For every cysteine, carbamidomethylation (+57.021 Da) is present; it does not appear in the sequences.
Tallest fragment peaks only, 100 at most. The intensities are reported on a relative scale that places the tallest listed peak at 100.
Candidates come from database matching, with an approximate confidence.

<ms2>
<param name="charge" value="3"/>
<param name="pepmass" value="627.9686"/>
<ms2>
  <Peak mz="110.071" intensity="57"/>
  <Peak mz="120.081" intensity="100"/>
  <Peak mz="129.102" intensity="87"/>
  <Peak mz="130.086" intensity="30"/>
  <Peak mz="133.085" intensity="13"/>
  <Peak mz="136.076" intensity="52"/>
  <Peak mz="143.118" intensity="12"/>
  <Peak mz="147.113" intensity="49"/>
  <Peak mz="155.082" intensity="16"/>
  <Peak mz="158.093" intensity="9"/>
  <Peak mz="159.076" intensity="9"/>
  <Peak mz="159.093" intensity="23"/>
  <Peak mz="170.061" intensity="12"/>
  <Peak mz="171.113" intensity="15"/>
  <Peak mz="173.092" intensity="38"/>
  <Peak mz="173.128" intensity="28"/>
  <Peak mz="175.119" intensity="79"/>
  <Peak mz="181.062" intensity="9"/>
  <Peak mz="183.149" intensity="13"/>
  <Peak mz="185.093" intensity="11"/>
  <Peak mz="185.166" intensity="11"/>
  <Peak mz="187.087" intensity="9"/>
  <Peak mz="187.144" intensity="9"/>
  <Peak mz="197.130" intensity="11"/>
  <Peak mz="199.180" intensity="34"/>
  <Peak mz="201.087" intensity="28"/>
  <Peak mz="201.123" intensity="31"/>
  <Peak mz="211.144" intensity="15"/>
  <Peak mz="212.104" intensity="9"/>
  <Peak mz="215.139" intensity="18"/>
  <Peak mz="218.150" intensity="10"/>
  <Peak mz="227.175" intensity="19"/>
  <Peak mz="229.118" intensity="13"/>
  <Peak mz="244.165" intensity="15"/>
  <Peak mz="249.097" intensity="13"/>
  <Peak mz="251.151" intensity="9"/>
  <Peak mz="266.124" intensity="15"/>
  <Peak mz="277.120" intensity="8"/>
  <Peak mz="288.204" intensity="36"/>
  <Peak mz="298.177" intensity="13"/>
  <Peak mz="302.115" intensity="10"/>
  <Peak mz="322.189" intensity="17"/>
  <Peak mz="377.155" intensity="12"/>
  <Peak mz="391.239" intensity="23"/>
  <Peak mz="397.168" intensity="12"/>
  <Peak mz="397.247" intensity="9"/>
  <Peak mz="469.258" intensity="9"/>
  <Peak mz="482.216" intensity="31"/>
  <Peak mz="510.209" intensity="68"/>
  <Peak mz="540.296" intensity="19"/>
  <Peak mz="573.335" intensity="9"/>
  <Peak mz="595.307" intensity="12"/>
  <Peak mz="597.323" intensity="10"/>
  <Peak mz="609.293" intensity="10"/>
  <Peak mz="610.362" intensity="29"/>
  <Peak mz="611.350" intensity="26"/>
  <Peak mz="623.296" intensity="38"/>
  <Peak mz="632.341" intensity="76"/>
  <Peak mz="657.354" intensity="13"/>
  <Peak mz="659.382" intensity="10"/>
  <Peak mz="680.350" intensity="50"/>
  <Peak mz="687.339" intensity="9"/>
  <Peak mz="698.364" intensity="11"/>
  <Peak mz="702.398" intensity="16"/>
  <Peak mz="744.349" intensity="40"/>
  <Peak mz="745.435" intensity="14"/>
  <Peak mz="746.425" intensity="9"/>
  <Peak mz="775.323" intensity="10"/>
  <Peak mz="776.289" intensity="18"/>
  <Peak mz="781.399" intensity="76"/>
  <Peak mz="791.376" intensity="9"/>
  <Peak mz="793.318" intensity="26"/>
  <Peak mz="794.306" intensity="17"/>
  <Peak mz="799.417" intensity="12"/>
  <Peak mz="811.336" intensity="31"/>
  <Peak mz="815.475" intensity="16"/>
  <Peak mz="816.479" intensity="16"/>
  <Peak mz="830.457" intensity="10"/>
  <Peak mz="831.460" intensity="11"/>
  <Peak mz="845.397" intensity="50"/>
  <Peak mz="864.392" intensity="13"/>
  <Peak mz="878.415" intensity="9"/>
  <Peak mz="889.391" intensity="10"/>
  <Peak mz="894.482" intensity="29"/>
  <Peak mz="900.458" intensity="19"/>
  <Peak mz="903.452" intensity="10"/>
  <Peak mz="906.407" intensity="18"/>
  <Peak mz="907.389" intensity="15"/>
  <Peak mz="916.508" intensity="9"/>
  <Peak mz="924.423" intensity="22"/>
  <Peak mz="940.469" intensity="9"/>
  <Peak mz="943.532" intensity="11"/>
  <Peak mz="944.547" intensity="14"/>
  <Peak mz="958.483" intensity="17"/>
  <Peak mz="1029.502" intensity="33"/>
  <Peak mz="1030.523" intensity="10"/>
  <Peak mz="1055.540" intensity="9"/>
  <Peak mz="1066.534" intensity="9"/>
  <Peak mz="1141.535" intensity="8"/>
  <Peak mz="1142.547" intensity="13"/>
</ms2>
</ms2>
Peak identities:
  120.081 F immonium
  175.119 y_1
  781.399 y_7-CH4SO
  110.071 H immonium
  680.350 y_6-CH4SO
  845.397 y_7
  744.349 y_6
  811.336 b_8
  894.482 y_8-CH4SO
  793.318 b_8-H2O
  924.423 b_9
  540.296 y_4
  906.407 b_9-H2O
  322.189 y_2
  794.306 b_8-NH3
  958.483 y_8
  907.389 b_9-NH3
  266.124 b_2
  249.097 b_2-NH3
  377.155 b_3-NH3
  397.168 b_8-H2O²⁺
  687.339 y_5
  158.093 y_1-NH3
  940.469 y_8-H2O
  469.258 y_3
Peptide: QHQAGSDSLLTGM(ox)AFFR
Match probability: 0.99
Molecular formula: C81H124N24O26S
Precursor error: +0.0 ppm
Explained intensity: 35%
Protein match: CCR4-NOT transcription complex subunit 8 (CNOT8, Q9UFF9)
Position in protein: 224-240
Protein's organism: Homo sapiens
Measured neutral mass: 1880.884 Da

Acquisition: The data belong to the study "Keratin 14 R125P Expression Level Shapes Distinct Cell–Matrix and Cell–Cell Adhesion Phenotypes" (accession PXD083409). The sample originates from Homo sapiens. Sample conditions: material: integrin adhesion complexes from keratinocytes; time: 72 h culture; extract: DTBP-crosslinked integrin adhesion complex isolation, in-gel trypsin digestion. The protease used was trypsin. The data come from Q Exactive HF.